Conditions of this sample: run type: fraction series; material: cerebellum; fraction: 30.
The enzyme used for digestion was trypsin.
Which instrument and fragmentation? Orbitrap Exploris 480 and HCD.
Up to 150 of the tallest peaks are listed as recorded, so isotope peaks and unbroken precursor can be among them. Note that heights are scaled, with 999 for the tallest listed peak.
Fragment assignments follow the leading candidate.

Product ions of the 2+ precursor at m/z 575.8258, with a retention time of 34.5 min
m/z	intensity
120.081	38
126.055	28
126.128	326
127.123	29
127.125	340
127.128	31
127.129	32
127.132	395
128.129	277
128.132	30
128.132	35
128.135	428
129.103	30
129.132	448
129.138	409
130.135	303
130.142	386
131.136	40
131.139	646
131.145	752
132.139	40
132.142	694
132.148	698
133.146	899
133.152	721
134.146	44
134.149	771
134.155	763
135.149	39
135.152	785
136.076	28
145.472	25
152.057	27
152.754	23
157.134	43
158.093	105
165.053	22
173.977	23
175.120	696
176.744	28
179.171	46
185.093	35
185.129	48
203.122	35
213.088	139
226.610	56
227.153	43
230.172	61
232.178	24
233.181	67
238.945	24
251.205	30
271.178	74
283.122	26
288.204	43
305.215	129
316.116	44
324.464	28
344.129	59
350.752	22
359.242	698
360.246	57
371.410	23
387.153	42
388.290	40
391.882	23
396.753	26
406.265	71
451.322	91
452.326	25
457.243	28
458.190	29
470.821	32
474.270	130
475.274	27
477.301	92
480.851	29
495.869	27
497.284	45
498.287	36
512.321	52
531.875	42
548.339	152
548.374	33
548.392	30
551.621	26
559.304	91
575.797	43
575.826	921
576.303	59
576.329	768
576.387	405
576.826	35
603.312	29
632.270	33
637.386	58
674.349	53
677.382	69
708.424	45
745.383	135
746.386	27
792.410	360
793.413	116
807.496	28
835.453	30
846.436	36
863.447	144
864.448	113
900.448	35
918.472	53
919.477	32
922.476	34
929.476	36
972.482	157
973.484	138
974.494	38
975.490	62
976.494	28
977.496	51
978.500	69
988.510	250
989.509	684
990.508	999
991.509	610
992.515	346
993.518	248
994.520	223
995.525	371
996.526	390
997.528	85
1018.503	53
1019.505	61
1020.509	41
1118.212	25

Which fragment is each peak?
reporter 126.13, reporter 127.12, reporter 127.13, reporter 127.13, reporter 127.13, reporter 127.13, reporter 128.13, reporter 128.13, reporter 128.13, reporter 128.14, reporter 129.13, reporter 129.14, reporter 130.14, reporter 130.14, reporter 131.14, reporter 131.14, reporter 131.15, reporter 132.14, reporter 132.14, reporter 132.15, reporter 133.15, reporter 133.15, reporter 134.15, reporter 134.15, reporter 134.16, reporter 135.15, reporter 135.15, y1-NH3+ 158.09, y1+ 175.12, y2-NH3+ 271.18, y2+ 288.20, tag ion 305.22, internal AED 316.12, y3+ 359.24, y3+ 13C 360.25, internal AAED 387.15, b1+ 406.27, y4-NH3+ 457.24, y4+ 474.27, y4+ 13C 475.27, b2+ 477.30, b3+ 548.34, p++ 575.83, p++ 13C 576.33, p++ 13C2 576.83, y5+ 603.31, y6+ 674.35, b4+ 677.38, y7+ 745.38, y7+ 13C 746.39, b5+ 792.41, b5+ 13C 793.41, a6+ 835.45, b6+ 863.45, b6+ 13C 864.45

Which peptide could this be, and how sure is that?
- [+304.2071]-TAAEDAIR [very high, 99%]

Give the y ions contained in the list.
y1, y2, y3, y4, y5, y6 and y7.